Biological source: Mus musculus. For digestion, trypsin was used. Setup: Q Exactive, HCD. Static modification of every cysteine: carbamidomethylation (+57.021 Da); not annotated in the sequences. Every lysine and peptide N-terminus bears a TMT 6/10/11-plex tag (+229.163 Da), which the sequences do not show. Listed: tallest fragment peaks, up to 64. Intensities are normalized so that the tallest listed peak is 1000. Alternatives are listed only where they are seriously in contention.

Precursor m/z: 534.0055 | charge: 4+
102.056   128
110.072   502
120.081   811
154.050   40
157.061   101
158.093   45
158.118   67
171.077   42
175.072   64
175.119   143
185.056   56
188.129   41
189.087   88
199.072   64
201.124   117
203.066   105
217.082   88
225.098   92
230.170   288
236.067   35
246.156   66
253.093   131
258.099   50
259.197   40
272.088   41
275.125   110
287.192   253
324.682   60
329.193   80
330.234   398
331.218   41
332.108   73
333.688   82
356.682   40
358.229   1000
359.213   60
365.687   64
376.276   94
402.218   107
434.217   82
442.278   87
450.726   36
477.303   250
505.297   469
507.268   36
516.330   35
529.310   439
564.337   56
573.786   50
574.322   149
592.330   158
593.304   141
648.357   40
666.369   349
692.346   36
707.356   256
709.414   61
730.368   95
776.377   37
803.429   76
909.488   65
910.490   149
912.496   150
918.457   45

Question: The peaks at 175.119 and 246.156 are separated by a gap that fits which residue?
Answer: The gap is 71.037, which matches alanine (A), residue mass 71.037.

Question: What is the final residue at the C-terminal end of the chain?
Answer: R = arginine.

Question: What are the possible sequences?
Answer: GAFSDSEDIDHHSLM[Oxidation]AR
Estimated probability: 0.99
Not ruled out: none found

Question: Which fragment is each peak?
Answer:
y1+	175.119
y2+	246.156
y5+	593.304
y6+	730.368
y6++	365.687
y7++	434.217
b1+	287.192
b2+	358.229
b3+	505.297
b4+	592.330
b5+	707.356
y1-NH3+	158.093
y3-CH4SO+	329.193
y4-CH4SO+	442.278
y5-CH4SO+	529.310
y6-CH4SO+	666.369
y6-CH4SO++	333.688
y6-H2O++	356.682
y7-CH4SO+	803.429
y7-CH4SO++	402.218
y8-CH4SO+	918.457
b4-H2O+	574.322
b6-H2O+	776.377
a1+	259.197
a2+	330.234
a3+	477.303
a4+	564.337
internal SD-CO	175.072
internal SD-H2O	185.056
internal SE-CO	189.087
internal SE-H2O	199.072
internal SL	201.124
internal SD	203.066
internal SE	217.082
internal HS	225.098
internal DH	253.093
internal HH	275.125
internal DSE	332.108
immonium E	102.056
immonium H	110.072
immonium F	120.081
whole tag	230.170